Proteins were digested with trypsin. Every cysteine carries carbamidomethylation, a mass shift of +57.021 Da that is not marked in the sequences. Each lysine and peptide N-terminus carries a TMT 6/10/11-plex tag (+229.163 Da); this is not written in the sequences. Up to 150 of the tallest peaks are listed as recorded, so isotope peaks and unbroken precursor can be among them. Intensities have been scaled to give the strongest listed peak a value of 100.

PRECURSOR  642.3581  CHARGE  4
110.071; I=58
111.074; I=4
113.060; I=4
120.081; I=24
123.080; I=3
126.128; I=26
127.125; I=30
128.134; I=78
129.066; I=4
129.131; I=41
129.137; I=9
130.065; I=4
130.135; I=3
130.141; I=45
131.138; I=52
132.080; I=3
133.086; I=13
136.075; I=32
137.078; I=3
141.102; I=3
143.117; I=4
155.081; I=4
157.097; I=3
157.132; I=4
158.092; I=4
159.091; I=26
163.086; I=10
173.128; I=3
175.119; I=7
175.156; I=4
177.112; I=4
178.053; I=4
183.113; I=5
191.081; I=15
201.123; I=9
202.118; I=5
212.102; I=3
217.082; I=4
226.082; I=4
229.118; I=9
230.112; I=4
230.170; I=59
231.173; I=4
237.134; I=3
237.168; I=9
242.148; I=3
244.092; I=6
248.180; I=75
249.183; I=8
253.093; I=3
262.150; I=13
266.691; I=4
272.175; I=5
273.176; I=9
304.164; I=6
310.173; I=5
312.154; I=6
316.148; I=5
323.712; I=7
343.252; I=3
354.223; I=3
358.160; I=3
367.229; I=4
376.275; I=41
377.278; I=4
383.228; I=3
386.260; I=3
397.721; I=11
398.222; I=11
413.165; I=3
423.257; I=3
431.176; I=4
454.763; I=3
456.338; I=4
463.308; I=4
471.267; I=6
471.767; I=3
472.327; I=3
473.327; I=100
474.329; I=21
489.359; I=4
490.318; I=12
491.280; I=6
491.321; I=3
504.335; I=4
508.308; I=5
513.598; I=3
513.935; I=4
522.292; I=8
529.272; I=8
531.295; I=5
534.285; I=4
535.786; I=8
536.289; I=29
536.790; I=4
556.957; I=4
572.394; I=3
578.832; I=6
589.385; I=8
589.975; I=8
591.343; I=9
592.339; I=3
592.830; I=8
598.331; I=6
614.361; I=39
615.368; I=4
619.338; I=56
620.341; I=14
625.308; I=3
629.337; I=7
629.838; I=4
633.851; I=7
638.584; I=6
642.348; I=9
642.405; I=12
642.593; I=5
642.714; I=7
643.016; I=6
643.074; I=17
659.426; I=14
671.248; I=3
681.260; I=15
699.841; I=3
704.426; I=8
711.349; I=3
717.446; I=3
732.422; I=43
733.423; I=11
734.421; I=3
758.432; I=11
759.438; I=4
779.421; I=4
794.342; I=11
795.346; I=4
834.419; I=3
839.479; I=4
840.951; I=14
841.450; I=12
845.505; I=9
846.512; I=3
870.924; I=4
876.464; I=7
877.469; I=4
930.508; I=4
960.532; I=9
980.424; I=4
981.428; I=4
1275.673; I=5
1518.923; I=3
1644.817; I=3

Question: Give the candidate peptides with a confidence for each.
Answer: FGGQILDTVDIENYISVPK
How sure: firm, 99%
Other candidates: none

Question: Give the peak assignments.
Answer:
y1	376.275
y2	473.327
y2++	237.168
y3	572.394
y4	659.426
b3	491.280
b4	619.338
b5	732.422
b6	845.505
b7	960.532
b10	1275.673
a4	591.343
a5	704.426
int(DTV)	316.148
int(DIE)	358.160
int(DTVD)	431.176
immonium F	120.081
immonium Y	136.075
cleaved tag	230.170
reporter	126.128
reporter	127.125
reporter	128.134
reporter	129.131
reporter	129.137
reporter	130.135
reporter	130.141
reporter	131.138
immonium Y 13C	137.078
cleaved tag 13C	231.173
y1 13C	377.278
y2 13C	474.329
b4 13C	620.341
b5 13C	733.423
b5 13C2	734.421
b6 13C	846.512

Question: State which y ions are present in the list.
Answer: y1, y2, y3 and y4.

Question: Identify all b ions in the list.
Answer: b3, b4, b5, b6, b7 and b10.

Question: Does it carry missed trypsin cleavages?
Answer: Zero missed sites.

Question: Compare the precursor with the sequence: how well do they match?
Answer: Calculated m/z: 642.3597; error: -2.5 ppm.